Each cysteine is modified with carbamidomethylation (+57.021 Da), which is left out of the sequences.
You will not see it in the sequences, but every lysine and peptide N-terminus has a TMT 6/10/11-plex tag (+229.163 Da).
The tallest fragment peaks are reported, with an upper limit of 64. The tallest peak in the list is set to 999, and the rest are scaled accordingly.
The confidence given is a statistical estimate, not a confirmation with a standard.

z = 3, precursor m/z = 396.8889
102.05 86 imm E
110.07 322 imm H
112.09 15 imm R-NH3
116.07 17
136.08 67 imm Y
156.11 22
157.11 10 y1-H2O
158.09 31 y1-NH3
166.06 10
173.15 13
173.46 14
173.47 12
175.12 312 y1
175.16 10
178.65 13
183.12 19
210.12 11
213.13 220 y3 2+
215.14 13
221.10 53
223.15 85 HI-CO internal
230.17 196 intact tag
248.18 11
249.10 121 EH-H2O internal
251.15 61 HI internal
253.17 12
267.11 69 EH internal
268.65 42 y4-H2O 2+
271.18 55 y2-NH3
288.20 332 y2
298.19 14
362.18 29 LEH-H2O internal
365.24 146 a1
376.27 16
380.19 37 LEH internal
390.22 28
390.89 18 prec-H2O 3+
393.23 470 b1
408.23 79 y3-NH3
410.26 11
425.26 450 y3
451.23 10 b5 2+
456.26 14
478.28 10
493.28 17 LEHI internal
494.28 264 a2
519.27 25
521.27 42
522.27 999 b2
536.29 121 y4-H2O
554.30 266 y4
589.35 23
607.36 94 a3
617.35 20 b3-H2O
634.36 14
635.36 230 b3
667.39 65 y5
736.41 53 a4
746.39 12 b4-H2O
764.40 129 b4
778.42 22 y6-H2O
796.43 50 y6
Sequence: YELEHIR (0.99)
Modifications: only the fixed ones; Monoisotopic mass: 1187.6502 Da; Precursor error: -4.4 ppm; Share of listed intensity explained: 93%; Bonds covered: 6 of 6; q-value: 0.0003; Protein match: Uncharacterized protein (CTHT_0003030, G0RZI0); Protein positions: 344-350; Organism: Chaetomium thermophilum; Neutral mass: 1187.645 Da; Order taken from the database: none

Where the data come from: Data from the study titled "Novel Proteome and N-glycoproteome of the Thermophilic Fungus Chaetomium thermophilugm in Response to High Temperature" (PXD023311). Organism of origin: Thermochaetoides thermophila. Conditions of this sample: strain: CGMCC 3.17990; material: mycelium; medium: CCM medium; time: 3 days growth; temperature: 30, 50 and 55 °C mixed in one TMT set; fraction: 11. Enzyme: trypsin. Acquisition details: instrument Q Exactive Plus, fragmentation HCD.